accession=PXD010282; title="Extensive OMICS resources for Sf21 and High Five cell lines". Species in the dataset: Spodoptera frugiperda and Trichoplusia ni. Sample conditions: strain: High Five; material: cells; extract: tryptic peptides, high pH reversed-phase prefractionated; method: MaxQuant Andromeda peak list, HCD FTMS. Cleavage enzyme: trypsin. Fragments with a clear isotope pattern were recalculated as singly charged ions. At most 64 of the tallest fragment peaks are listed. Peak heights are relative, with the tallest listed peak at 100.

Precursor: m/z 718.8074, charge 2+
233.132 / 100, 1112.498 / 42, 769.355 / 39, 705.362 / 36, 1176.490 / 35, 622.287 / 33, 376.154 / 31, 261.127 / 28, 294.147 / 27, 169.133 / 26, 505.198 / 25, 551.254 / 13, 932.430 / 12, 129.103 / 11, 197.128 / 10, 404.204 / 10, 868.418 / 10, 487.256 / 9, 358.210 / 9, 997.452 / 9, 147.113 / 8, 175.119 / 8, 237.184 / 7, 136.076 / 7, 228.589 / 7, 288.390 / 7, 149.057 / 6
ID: M(+15.99)LDEYFAEQM(+15.99)K
Certainty: secure, 99%
Modifications: oxidation on M1 and oxidation on M10 | Elemental formula: C62H93N13O22S2 | Calculated monoisotopic mass: 1435.6000 Da | Precursor mass error: +0.2 ppm | Share of listed intensity explained: 84% | Neutral mass: 1435.600 Da | Order not shown by the fragments: M1-L2, E8-Q9
Annotated peaks:
ion	m/z
y1-18	129.10
Imm-Y	136.08
y1	147.11
b2-64	197.13
a2	233.13
b2	261.13
y2	294.15
y3-64	358.21
b3	376.15
b4	505.20
y4	551.25
y5	622.29
y6-64	705.36
y6	769.36
y7-64	868.42
y7	932.43
y9-64	1112.50
y9	1176.49